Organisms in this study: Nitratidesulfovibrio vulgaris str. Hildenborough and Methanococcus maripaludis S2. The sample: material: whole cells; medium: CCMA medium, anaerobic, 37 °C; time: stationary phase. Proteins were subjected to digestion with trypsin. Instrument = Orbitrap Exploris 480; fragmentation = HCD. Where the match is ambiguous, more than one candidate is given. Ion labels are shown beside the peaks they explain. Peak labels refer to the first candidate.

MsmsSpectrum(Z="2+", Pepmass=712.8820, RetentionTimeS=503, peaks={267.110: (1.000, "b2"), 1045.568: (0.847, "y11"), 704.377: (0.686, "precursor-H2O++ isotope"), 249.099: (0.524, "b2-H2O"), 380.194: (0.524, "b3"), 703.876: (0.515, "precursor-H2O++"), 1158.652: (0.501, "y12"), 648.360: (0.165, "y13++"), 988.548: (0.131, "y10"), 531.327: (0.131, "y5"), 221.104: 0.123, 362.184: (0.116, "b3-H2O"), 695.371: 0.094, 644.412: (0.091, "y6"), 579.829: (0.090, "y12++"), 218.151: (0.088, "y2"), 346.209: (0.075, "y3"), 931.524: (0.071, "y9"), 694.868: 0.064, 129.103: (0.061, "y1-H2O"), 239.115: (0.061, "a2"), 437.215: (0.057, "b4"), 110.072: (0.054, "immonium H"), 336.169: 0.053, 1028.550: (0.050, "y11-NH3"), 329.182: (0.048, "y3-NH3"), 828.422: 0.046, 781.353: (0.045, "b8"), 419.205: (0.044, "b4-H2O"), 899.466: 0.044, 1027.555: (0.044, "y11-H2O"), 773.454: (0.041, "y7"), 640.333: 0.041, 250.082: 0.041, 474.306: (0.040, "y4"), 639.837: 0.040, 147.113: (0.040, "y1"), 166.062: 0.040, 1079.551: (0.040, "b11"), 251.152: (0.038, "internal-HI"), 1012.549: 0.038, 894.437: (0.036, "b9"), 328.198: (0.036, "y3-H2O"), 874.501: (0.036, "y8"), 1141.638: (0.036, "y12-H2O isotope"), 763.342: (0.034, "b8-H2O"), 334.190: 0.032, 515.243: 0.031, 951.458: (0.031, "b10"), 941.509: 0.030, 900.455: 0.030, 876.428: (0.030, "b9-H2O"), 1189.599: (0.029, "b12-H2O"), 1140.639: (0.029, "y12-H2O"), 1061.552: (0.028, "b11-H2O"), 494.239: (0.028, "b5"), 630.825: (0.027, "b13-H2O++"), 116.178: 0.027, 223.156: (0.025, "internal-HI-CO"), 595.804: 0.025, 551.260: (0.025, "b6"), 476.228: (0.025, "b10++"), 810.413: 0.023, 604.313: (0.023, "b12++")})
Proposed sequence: EHIGGGTELGKQAK
Reliability: 99%
Molecular formula: C60H101N19O21; Monoisotopic mass: 1423.7419 Da; Error: +5.3 ppm; Bond coverage: 13 of 13; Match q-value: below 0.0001; Precursor neutral mass: 1423.749 Da; Order taken from the database: none